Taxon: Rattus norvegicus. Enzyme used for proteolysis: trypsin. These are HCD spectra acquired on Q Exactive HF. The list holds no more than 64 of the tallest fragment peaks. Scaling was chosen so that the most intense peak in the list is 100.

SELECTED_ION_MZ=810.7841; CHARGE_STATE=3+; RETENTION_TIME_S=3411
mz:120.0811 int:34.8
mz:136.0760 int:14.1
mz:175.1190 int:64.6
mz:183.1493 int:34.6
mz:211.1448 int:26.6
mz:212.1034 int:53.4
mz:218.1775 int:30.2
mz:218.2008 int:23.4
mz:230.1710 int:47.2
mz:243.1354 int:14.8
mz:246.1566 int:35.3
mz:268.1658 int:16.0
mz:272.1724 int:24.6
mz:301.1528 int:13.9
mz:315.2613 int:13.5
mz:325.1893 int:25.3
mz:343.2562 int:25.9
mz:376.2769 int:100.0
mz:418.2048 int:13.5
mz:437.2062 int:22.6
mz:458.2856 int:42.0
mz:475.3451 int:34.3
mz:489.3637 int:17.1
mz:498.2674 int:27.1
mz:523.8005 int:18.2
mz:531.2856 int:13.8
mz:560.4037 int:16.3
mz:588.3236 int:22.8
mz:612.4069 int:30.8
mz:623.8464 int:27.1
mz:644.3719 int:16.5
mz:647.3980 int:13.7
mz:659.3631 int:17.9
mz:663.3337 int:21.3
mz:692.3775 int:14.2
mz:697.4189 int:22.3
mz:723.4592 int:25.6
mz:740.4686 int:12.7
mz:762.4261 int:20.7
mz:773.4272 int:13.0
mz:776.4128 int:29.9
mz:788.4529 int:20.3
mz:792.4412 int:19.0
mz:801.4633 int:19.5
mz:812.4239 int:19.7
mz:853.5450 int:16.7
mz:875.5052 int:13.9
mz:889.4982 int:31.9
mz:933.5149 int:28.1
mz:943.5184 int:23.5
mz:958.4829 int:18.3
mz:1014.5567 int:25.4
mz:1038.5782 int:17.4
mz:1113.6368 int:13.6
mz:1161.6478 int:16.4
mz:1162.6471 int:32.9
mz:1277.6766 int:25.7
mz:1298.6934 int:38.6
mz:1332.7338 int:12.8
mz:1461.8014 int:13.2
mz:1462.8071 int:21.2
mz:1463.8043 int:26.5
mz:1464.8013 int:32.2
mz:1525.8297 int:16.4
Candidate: [TMT6plex]-VLSTSTDLEAAVADALLLGDAR - probable
Mods: a TMT 6/10/11-plex tag on the N-terminus | Calculated monoisotopic mass: 2429.3216 Da | Explained intensity: 18% | Bond coverage: 9 of 21 | Source protein: Cytoplasmic linker associated protein 1 (Clasp1, F1LNQ9) | Order taken from the database: V1-D7, L8-A11, D14-L16, G19-D20
Interpreted peaks: 175.1190: y1 | 230.1710: tag ion | 246.1566: y2 | 418.2048: y4 | 531.2856: y5 | 644.3719: y6 | 933.5149: b7 | 943.5184: y9 | 1014.5567: y10 | 1113.6368: y11